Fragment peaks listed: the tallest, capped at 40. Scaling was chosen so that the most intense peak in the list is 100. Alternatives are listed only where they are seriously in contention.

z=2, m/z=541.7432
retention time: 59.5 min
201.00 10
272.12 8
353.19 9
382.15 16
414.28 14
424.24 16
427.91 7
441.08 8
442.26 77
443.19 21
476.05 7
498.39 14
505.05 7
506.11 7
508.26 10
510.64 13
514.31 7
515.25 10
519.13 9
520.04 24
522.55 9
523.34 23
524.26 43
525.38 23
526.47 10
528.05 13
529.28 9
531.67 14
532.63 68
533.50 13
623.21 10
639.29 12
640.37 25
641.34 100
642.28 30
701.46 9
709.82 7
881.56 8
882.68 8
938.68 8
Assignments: no ion series assigned
ID: unidentified

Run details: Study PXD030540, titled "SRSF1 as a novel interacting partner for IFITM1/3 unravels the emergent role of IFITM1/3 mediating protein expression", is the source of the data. The specimen is from Homo sapiens. Streptavidin pull-down of SBP-IFITM1 or empty SBP vector from SILAC-labelled SiHa cells; light and heavy eluates mixed; FASP trypsin digestion; C18 desalting; nano-LC C18 (50 cm) Orbitrap Elite Top20 DDA. Sample details: strain: SiHa; material: cell lysate streptavidin pull-down eluate; time: 24 h after transfection; extract: streptavidin affinity purification; silac mix: SBP-IFITM1 pull-down vs SBP-empty vector pull-down. Proteins were digested with trypsin. The spectra come from LTQ Orbitrap Elite, and fragmentation was by CID. Fragment tolerance: 0.5 m/z.